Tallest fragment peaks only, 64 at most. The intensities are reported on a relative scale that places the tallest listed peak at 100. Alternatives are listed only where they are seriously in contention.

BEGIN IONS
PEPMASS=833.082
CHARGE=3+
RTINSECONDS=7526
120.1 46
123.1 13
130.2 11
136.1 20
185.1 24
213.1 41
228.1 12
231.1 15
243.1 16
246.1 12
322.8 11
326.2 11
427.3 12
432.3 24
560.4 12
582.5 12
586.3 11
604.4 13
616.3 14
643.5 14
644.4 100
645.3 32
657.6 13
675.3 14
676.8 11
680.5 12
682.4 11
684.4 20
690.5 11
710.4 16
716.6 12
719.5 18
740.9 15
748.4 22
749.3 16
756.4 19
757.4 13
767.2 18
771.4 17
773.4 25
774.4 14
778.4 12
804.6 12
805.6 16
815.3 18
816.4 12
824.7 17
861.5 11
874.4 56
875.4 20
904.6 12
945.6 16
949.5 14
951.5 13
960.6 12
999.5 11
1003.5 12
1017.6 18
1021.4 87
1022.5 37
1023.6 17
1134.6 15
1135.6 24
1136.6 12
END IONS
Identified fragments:
246.1  y2
432.3  y4
644.4  y6
322.8  y6^2
773.4  y7
874.4  y8
1021.4  y9
1134.6  y10
740.9  y13^2
213.1  b2
326.2  b3
427.3  b4
684.4  b7
960.6  b9
1017.6  b10
682.4  b13^2
228.1  y2-H2O
185.1  a2
120.1  imm. F
645.3  y6 M+1
774.4  y7 M+1
875.4  y8 M+1
1022.5  y9 M+1
Proposed peptide: VIITEGAFEGFQAIFTEPDGEAR 99%
Theoretical neutral mass: 2496.2173 Da | Share of listed intensity explained: 53% | Cleavages seen: 13 of 22 | Neutral mass: 2496.224 Da | Residues the ladder does not order: V1-I2, E5-A7, F8-E9, F11-A13, P18-D19, G20-E21, A22-R23

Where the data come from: The enzyme used for digestion was trypsin. Precursors were fragmented using HCD; instrument: Orbitrap Fusion. The fragment scans are low resolution (about ±0.5 m/z).